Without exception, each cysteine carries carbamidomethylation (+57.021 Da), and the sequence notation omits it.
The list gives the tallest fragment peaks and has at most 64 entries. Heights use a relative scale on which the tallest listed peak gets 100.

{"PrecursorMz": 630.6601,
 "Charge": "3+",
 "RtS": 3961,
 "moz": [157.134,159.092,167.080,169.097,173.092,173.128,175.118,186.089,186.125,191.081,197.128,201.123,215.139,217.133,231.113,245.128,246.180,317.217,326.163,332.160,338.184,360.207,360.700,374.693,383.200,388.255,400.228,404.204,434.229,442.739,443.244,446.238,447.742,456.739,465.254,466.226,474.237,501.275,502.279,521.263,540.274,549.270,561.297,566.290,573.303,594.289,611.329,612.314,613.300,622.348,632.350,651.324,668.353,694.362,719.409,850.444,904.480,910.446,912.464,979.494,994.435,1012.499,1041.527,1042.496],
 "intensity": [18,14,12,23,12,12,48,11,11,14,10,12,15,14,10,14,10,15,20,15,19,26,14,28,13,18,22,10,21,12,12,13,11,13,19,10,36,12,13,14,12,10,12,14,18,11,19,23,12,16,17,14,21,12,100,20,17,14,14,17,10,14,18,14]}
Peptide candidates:
1. KRDPNGPFQMPAYAAVK	very high
Chemical formula: C85H132N24O23S
Calculated mass: 1888.9618 Da
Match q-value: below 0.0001
Source protein: Leucine/isoleucine/valine transporter subunit, periplasmic-binding component of ABC superfamily (livK1, Q1LKG9)
Organism: Cupriavidus metallidurans
Measured neutral mass: 1888.958 Da
Annotation: y7 (719.409), b7-NH3 2+ (374.693), y7 2+ (360.207), b3 (400.228), b6 (668.353), y8 (850.444), b6-NH3 2+ (326.163), b5 (611.329), int. PAYAAV (573.303), y4 (388.255), y6 (622.348), y3 (317.217), int. PAY (332.160), b8 (912.464), b6-NH3 (651.324), b7 2+ (383.200), b8 2+ (456.739), b5-NH3 (594.289), y2 (246.180)

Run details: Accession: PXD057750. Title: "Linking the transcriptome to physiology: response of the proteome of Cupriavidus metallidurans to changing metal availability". The sample derives from Cupriavidus metallidurans CH34. Sample conditions: medium: Tris-buffered mineral salt medium with sodium gluconate. Protein digestion was performed with trypsin. MS/MS on Orbitrap Exploris 480, fragmentation by HCD.